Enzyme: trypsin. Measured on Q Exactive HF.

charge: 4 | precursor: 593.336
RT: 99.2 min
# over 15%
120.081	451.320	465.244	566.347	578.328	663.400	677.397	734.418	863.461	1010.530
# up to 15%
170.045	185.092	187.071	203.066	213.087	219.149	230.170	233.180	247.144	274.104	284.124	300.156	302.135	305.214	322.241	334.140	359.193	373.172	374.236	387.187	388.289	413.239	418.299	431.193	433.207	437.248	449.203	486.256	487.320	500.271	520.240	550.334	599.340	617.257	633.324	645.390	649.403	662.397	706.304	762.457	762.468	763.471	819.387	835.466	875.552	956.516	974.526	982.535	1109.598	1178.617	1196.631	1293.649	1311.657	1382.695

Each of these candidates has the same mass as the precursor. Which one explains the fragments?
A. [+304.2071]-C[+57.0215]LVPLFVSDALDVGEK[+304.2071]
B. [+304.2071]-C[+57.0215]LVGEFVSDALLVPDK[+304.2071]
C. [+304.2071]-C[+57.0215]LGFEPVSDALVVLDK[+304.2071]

B; [+304.2071]-C[+57.0215]LVGEFVSDALLVPDK[+304.2071]. Count of matched b and y ions: 4 for A, 15 for B and 4 for C.

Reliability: 0.99
Matched peaks:
120.081: imm(F)
185.092: PD-CO internal
187.071: GE internal
203.066: SD internal
213.087: PD internal
219.149: FV-CO internal
247.144: FV internal
274.104: SDA internal
284.124: VSD-H2O internal
300.156: DAL internal
302.135: VSD internal
305.214: intact tag
334.140: GEF internal
373.172: VSDA internal
387.187: SDAL internal
413.239: DALL internal
433.207: VGEF internal
437.248: a1
449.203: FVSD internal
451.320: y1
465.244: b1
550.334: a2
566.347: y2
578.328: b2
645.390: y3-H2O
649.403: a3
663.400: y3
677.397: b3
734.418: b4
762.468: y4
835.466: a5
863.461: b5
875.552: y5
982.535: a6
1010.530: b6
1109.598: b7
1178.617: b8-H2O
1196.631: b8
1293.649: b9-H2O
1311.657: b9
1382.695: b10